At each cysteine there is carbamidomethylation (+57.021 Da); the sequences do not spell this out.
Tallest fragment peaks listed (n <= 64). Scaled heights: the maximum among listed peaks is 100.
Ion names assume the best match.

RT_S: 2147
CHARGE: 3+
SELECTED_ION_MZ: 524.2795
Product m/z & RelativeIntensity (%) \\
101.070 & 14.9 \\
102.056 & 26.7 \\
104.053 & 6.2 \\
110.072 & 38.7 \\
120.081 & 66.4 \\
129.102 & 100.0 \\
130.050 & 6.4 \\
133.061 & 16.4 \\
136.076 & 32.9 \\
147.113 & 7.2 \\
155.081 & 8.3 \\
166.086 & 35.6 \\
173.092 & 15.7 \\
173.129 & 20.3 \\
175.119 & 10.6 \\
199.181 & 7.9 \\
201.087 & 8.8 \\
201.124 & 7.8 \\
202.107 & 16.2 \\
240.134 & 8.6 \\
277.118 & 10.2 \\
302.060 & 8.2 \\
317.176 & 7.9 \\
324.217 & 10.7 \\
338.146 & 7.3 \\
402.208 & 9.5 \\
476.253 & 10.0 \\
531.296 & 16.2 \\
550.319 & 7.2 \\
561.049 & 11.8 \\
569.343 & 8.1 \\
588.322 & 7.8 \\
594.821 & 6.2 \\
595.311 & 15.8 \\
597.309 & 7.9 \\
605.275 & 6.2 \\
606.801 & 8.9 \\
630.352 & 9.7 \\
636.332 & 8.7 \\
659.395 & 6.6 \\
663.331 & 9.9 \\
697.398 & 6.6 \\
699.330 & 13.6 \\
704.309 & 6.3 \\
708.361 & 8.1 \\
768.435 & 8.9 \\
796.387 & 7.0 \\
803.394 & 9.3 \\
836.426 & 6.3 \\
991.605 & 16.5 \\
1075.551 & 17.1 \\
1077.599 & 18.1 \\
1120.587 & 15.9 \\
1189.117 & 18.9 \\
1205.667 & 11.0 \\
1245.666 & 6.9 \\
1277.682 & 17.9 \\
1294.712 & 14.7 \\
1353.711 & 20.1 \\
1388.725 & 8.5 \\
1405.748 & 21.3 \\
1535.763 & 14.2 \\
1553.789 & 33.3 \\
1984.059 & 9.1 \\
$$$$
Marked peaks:
166.086 → y1+
201.087 → b2+
338.146 → b3+
708.361 → b6+
836.426 → b7+
1077.599 → b9+
1277.682 → b11+
1405.748 → b12+
277.118 → y2-NH3+
1353.711 → y11-NH3+
1388.725 → b12-NH3+
173.092 → a2+
101.070 → imm Q
102.056 → imm E
110.072 → imm H
120.081 → imm F
Possible sequences:
#1 AEHKEIQKLAEQF: 99%
Modified residues: none
Theoretical neutral mass: 1569.8151 Da
Precursor error: +1.0 ppm
Matched intensity: 34%
Bonds covered: 7 of 12
Source protein: Anterior gradient protein 2 homolog (Agr2, O88312)
Measured neutral mass: 1569.817 Da

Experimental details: Taxonomy: Mus musculus. Enzyme: none (no digestion step). The mass spectrometer used for acquisition was Q Exactive.